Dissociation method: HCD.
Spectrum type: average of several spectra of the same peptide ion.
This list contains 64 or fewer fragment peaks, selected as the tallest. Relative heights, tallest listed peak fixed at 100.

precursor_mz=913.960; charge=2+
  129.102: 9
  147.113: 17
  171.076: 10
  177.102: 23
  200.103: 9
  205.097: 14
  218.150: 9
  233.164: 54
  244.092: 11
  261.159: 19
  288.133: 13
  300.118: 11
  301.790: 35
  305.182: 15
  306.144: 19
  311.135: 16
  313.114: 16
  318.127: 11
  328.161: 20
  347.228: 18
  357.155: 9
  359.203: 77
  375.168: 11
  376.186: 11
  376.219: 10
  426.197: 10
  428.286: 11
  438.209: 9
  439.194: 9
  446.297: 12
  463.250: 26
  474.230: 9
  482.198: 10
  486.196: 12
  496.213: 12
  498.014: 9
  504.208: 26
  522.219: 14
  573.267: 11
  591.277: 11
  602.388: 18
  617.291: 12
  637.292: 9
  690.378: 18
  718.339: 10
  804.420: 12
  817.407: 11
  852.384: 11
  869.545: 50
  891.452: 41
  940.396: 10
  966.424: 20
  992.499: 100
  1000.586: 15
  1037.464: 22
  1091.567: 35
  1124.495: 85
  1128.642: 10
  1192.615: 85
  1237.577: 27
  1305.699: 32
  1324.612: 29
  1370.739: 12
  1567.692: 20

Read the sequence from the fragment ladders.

Precursor at m/z 913.960 and 2+, hence neutral mass 1825.905 Da.

y series, read from the C-terminus, starting from water plus a proton (19.018):
y1 147.113: +128.095 = K
y2 218.150: +71.037 = A
y3 305.182: +87.032 = S
y4 376.219: +71.037 = A
y5 463.250: +87.031 = S
y7 690.378: +227.128 = tentatively A + R, or L/I + N, or Q + V, order unknown
y8 804.420: +114.042 = N
y9 891.452: +87.032 = S
y10 992.499: +101.047 = T
y11 1091.567: +99.068 = V
y12 1192.615: +101.048 = T
y13 1305.699: +113.084 = L/I
Beyond the last y ion, up to the whole peptide (MH+): 521.21 = a gap of unknown composition

Here is the b series, read from the N-terminus and starting from a proton (1.007):
b2 205.097: +204.090 = tentatively F + G, order unknown
b3 306.144: +101.047 = T
b5 522.219: +216.075 = tentatively C + L/I, or D + T, or E + S, order unknown

Combined: [204.090 Da]T[216.075 Da]LTVTSN[227.128 Da]SASAK. These steps give only the mass of each gap. Leu and Ile weigh the same, so both are written L.

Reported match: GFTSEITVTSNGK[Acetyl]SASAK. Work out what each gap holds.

204.090 = GF (calculated 204.090)
216.075 = SE (calculated 216.075)
227.128 = GK[Acetyl] (calculated 227.127)
The peptide's calculated mass is 1825.906 Da.

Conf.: high, 99%
Peak labels: y10 = 992.499 | y12 = 1192.615 | y9 = 891.452 | y11 = 1091.567 | y13 = 1305.699 | y5 = 463.250 | b5-H2O = 504.208 | a2 = 177.102 | b3 = 306.144 | y7 = 690.378 | y1 = 147.113 | y3 = 305.182 | b5 = 522.219 | b2 = 205.097 | b3-H2O = 288.133 | y8 = 804.420 | b6-H2O = 617.291 | b4-H2O = 375.168 | b8-H2O = 817.407 | internal-TSE-H2O = 300.118 | internal-TSE = 318.127 | b7-H2O = 718.339 | y4 = 376.219 | y2 = 218.150 | y1-H2O = 129.102